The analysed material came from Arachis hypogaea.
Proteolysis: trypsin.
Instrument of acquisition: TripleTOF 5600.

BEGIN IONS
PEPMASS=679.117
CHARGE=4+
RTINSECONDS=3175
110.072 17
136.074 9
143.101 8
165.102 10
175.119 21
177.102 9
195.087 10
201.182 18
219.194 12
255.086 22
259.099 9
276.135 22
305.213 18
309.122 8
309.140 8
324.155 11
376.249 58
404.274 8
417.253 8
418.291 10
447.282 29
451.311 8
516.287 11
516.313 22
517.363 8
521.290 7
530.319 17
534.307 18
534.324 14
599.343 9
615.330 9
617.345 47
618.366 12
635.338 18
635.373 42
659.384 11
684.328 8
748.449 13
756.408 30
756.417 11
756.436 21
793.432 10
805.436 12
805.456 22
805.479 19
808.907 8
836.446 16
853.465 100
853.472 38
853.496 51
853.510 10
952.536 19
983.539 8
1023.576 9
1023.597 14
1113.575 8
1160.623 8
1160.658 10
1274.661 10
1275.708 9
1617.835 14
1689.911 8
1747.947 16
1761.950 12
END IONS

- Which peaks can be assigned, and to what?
  110.07 imm. H, 175.12 y1, 195.09 HG internal, 276.14 FQ internal, 305.21 cleaved tag, 324.16 PPE internal, 376.25 b1, 417.25 y3, 447.28 b2, 516.31 b3-H2O, 534.32 b3, 617.35 b4-H2O, 635.37 b4, 659.38 y5, 748.45 b5, 756.41 y20+++, 756.42 y6, 805.48 b6, 836.45 y7-NH3, 853.47 y7, 952.54 b7, 983.54 y17++, 1023.58 y9, 1160.62 y21-H2O++, 1160.66 y10, 1274.66 y11, 1747.95 b14, 1761.95 y15

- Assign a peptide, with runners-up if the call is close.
  (itraq8)-AASTIGFFQVINHGIPPELLER - high

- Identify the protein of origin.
  Fe2OG dioxygenase domain-containing protein (Ahy_B01g051964, A0A445ANF3), residues 118 to 139; it is shared, with other genes numbering 1.